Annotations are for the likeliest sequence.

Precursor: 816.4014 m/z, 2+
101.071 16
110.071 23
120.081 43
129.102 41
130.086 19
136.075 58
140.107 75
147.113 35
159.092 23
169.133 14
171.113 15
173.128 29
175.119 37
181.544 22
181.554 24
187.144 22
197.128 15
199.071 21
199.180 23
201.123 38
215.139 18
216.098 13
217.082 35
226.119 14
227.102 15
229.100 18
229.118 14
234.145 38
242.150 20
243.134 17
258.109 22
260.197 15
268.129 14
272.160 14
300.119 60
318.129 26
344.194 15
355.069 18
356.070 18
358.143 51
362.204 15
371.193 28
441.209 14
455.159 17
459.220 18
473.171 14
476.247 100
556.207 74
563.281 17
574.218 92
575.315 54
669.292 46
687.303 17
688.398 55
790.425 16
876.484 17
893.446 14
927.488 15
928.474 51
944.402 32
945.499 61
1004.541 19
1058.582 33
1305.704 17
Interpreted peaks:
- y1 +K, 147.113
- y2 +S, 234.145
- y3 +Q, 362.204
- y4 +N, 476.247
- y5 +V, 575.315
- y6 +L, 688.398
- y8 +QE, 945.499
- y9 +L, 1058.582
- b3 +C(+39.99)IT, 358.143
- b4 +D, 473.171
- b5 +T, 574.218
- b6 +L, 687.303
- b8 +QE, 944.402
- y1-H2O, 129.102
- y1-NH3, 130.086
- y3-H2O, 344.194
- y4-NH3, 459.220
- y8-H2O, 927.488
- y8-NH3, 928.474
- b4-H2O, 455.159
- b5-H2O, 556.207
- b6-H2O, 669.292
- a2, 229.100
- internal-IT-CO, 187.144
- internal-IT-H2O, 197.128
- internal-TD-H2O, 199.071
- internal-IT, 215.139
- internal-QS, 216.098
- internal-TD, 217.082
- internal-LQ, 242.150
- internal-EL, 243.134
- internal-QE, 258.109
- internal-TDT-H2O, 300.119
- internal-TDT, 318.129
- internal-LQE, 371.193
- immonium Q, 101.071
Interpretation: C(+39.99)ITDTLQELVNQSK
Match confidence: 70%
Alternative assignments: none close
Neutral mass: 1630.788 Da

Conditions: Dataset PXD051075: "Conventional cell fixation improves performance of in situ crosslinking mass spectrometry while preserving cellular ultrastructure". Species listed for the study: Escherichia coli and Homo sapiens. The proteins were cleaved with trypsin. The spectra come from Orbitrap Eclipse, and fragmentation was by HCD.